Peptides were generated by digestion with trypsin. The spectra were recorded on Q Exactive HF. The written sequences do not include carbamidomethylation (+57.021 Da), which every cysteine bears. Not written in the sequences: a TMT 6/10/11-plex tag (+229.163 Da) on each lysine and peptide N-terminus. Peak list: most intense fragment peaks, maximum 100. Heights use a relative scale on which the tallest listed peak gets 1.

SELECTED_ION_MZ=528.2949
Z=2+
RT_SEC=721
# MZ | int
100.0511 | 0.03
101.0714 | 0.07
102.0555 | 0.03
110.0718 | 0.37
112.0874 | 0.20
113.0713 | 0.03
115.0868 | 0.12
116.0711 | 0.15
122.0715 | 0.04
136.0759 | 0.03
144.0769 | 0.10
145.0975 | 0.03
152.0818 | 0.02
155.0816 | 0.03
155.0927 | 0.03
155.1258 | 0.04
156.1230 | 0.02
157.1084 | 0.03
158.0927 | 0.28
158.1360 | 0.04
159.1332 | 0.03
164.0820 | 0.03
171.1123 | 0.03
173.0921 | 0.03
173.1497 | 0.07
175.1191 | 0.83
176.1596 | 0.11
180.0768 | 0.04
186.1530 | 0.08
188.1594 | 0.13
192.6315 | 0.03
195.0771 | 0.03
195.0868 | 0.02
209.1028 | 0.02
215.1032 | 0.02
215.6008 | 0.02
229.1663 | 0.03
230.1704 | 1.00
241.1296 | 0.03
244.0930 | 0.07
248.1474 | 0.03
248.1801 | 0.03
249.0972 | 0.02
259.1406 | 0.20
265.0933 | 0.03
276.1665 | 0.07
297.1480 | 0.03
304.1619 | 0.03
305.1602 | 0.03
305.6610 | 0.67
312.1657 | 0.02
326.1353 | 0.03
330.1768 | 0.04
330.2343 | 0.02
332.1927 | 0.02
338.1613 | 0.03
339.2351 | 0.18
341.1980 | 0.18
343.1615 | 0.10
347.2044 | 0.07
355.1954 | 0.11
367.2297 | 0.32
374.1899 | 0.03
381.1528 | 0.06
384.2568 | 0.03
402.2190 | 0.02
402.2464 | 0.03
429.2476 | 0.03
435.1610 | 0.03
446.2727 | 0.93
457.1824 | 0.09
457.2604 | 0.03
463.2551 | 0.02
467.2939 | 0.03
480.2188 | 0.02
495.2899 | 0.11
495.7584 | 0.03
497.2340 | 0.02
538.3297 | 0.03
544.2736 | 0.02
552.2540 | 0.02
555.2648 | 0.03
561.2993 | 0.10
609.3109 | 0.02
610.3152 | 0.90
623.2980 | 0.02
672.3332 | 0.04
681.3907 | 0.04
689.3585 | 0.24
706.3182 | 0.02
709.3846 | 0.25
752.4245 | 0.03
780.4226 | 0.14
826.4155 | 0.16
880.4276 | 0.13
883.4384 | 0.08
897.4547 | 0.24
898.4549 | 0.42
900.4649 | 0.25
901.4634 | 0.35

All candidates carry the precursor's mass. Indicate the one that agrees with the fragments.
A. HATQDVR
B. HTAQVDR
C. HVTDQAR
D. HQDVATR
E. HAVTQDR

Final answer: D, HQDVATR. Count the b and y ions that match: 4 for A, 4 for B, 3 for C, 12 for D and 3 for E.

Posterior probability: 0.99
Ion assignments:
175.1191 → y1
276.1665 → y2
347.2044 → y3
446.2727 → y4
561.2993 → y5
689.3585 → y6
367.2297 → b1
495.2899 → b2
610.3152 → b3
709.3846 → b4
355.1954 → b4++
780.4226 → b5
157.1084 → y1-H2O
158.0927 → y1-NH3
259.1406 → y2-NH3
330.1768 → y3-NH3
429.2476 → y4-NH3
544.2736 → y5-NH3
672.3332 → y6-NH3
339.2351 → a1
467.2939 → a2
681.3907 → a4
752.4245 → a5
145.0975 → int AT-CO
155.0816 → int AT-H2O
171.1123 → int VA
173.0921 → int AT
215.1032 → int DV
244.0930 → int QD
343.1615 → int QDV
101.0714 → imm. Q
110.0718 → imm. H
112.0874 → imm. R-NH3
230.1704 → whole tag